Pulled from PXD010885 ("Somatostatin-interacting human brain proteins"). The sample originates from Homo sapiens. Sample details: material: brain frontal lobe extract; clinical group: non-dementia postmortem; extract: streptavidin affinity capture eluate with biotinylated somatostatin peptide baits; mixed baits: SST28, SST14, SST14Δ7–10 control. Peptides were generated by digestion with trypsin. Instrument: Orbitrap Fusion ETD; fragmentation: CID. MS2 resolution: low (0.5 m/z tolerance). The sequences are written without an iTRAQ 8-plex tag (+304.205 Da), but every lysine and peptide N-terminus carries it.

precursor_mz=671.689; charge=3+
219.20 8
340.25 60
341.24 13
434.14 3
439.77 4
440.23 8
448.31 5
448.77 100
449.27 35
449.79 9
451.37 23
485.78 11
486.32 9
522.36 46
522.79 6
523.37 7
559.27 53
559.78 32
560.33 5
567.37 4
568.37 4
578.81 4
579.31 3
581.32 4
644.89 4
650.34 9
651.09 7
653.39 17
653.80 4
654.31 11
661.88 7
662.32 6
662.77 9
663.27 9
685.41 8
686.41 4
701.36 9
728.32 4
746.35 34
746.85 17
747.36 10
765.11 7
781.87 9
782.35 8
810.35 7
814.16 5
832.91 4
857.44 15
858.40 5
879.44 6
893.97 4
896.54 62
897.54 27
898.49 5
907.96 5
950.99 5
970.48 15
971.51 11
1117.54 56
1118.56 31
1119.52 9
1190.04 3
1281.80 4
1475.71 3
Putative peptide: EFFEIM(+15.99)PNYAK - almost certain
PTMs: oxidation on M6; Molecular formula: C80[13C]14H141N19[15N]2O25S; Theoretical neutral mass: 2012.0539 Da; Intensity explained: 56%; Protein match: Propionyl-CoA carboxylase beta chain, mitochondrial (PCCB, P05166); Taxon: Homo sapiens; Observed mass: 2012.045 Da
Marked peaks:
219.20 8 unknown
340.25 60 unknown
341.24 13 unknown
434.14 3 b1
439.77 4 unknown
440.23 8 unknown
448.31 5 unknown
448.77 100 y5(2+)
449.27 35 unknown
449.79 9 unknown
451.37 23 y1
485.78 11 b5(2+)
486.32 9 unknown
522.36 46 y2
522.79 6 unknown
523.37 7 unknown
559.27 53 b6(2+)
559.78 32 unknown
560.33 5 unknown
567.37 4 unknown
568.37 4 unknown
578.81 4 y7(2+)
579.31 3 unknown
581.32 4 b2
644.89 4 unknown
650.34 9 unknown
651.09 7 unknown
653.39 17 unknown
653.80 4 unknown
654.31 11 unknown
661.88 7 unknown
662.32 6 unknown
662.77 9 unknown
663.27 9 unknown
685.41 8 y3
686.41 4 y3 M+1
701.36 9 unknown
728.32 4 b3
746.35 34 b9(2+)
746.85 17 unknown
747.36 10 unknown
765.11 7 unknown
781.87 9 unknown
782.35 8 unknown
810.35 7 unknown
814.16 5 unknown
832.91 4 unknown
857.44 15 b4
858.40 5 b4 M+1
879.44 6 y5-NH3
893.97 4 unknown
896.54 62 y5
897.54 27 y5 M+1
898.49 5 unknown
907.96 5 unknown
950.99 5 unknown
970.48 15 b5
971.51 11 b5 M+1
1117.54 56 b6
1118.56 31 b6 M+1
1119.52 9 unknown
1190.04 3 unknown
1281.80 4 unknown
1475.71 3 unknown